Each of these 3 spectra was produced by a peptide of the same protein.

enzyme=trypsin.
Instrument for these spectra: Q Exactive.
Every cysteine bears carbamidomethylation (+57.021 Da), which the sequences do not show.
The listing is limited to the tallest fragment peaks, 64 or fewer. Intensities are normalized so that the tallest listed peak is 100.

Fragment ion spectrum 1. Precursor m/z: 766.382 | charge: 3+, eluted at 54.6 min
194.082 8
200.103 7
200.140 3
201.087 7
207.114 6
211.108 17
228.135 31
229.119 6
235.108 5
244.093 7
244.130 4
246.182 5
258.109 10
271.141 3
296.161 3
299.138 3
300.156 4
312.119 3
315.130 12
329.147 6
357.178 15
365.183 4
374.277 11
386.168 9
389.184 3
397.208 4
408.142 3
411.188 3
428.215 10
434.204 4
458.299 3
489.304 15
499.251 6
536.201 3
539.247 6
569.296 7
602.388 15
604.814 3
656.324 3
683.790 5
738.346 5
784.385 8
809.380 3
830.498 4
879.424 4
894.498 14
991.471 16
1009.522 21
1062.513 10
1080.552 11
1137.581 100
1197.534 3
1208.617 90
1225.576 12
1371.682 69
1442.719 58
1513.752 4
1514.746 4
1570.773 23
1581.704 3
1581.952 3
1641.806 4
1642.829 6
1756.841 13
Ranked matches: {"VQEALDAGAAYAGADEYIDKVK": 0.99}
Interpreted peaks:
y10	1137.581
y11	1208.617
y12	1371.682
y13	1442.719
b2	228.135
y15	1570.773
y8	1009.522
b2-NH3	211.108
y4	489.304
b3	357.178
y5	602.388
y7	894.498
y17	1756.841
internal DAGA	315.130
y3	374.277
y9	1080.552
b4	428.215
internal QE	258.109
b8	784.385
internal AGA	200.103
internal DAG	244.093
y10++	569.296
internal EA	201.087
internal LD	229.119
internal AY-CO	207.114
internal QEA	329.147
internal AY	235.108
y2	246.182
y14 M+1	1514.746
internal DK	244.130
y14	1513.752
internal ALD	300.156
y16	1641.806
b6	656.324
internal AGAA	271.141
a2	200.140
internal DEY	408.142
b4-NH3	411.188
y11++	604.814

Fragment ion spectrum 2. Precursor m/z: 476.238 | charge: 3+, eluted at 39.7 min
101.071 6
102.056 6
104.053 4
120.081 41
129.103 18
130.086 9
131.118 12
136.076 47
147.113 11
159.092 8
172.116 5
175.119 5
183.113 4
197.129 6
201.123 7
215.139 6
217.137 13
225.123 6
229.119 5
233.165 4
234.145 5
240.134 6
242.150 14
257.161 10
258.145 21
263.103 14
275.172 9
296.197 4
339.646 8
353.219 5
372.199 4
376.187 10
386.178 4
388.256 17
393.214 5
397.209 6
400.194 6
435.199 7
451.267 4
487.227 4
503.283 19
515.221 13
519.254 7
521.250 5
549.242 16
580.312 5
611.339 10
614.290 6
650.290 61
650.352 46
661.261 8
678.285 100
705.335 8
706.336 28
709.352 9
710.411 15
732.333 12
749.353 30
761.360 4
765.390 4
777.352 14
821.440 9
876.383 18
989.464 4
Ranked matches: {"YDRNEVFDLQK": 0.99}
Interpreted peaks:
b5	678.285
a5	650.290
immonium Y	136.076
y5	650.352
immonium F	120.081
a6	749.353
y2-NH3	258.145
y4	503.283
y1-H2O	129.103
y3	388.256
b4	549.242
b6	777.352
internal FD	263.103
internal LQ	242.150
internal DRNE	515.221
y1	147.113
y2-H2O	257.161
internal EVF	376.187
y2	275.172
y1-NH3	130.086
b5++	339.646
b5-NH3	661.261
b3	435.199
internal EV-CO	201.123
internal RNE	400.194
immonium Q	101.071
immonium E	102.056
internal EV	229.119
a4	521.250
internal DRN	386.178

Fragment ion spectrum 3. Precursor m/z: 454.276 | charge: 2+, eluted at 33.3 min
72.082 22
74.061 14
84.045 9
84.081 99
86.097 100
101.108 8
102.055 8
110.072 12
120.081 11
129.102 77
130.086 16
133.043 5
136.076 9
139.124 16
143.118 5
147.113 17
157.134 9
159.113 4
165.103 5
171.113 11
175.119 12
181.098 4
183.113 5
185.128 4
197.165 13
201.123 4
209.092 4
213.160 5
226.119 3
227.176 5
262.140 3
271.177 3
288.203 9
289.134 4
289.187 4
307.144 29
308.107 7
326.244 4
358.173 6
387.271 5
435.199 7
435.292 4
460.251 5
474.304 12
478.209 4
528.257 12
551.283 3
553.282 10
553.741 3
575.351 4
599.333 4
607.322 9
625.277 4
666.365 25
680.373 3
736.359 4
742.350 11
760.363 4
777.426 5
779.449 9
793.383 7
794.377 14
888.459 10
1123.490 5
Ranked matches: {"KILVFCK": 0.95}
Interpreted peaks:
immonium L/I	86.097
immonium K-NH3	84.081
y1-H2O	129.102
y2	307.144
y5	666.365
immonium V	72.082
y1	147.113
y1-NH3	130.086
immonium F	120.081
y4	553.282
y6	779.449
a1	101.108
immonium C(cam)	133.043
internal ILV	326.244
y2-H2O	289.134
Probably co-isolated: LGEFSPTR, 2+, precursor 453.74. Ions: b2 171.113, y1 175.119, y4 460.251, y5 607.322, y6 736.359, y7 793.383

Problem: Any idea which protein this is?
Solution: Large ribosomal subunit protein uL1 (rplA, A0A0B7GTZ5, Treponema phagedenis).

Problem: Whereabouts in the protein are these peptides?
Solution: YDRNEVFDLQK (14-24), KILVFCK (70-76), VQEALDAGAAYAGADEYIDKVK (80-101).

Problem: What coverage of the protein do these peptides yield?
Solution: The covered part amounts to 40 of 226 residues (18%).